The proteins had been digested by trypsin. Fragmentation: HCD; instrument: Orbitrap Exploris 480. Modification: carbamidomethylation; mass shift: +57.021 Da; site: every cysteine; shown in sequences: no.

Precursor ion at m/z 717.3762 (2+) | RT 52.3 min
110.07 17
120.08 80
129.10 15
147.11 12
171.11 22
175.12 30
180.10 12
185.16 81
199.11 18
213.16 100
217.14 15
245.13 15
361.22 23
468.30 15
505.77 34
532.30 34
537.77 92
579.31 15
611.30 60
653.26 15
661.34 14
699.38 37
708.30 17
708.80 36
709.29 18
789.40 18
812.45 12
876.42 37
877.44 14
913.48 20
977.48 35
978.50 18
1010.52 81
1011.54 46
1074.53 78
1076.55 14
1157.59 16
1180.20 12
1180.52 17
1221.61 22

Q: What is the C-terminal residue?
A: Arginine, symbol R.

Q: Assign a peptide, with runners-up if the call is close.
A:
* LVFPTSQEPLM[+15.9949]R, 0.99

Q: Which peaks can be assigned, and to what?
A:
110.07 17 none
120.08 80 F immonium
129.10 15 none
147.11 12 none
171.11 22 int. PT-CO
175.12 30 y1
180.10 12 none
185.16 81 a2
199.11 18 int. PT
213.16 100 b2
217.14 15 int. FP-CO
245.13 15 int. FP
361.22 23 none
468.30 15 y4-CH4SO
505.77 34 none
532.30 34 y4
537.77 92 y9++
579.31 15 y10-CH4SO++
611.30 60 y10++
653.26 15 none
661.34 14 y5
699.38 37 none
708.30 17 none
708.80 36 none
709.29 18 none
789.40 18 y6
812.45 12 none
876.42 37 y7
877.44 14 none
913.48 20 y8-CH4SO
977.48 35 y8
978.50 18 none
1010.52 81 none
1011.54 46 none
1074.53 78 y9
1076.55 14 none
1157.59 16 none
1180.20 12 none
1180.52 17 none
1221.61 22 y10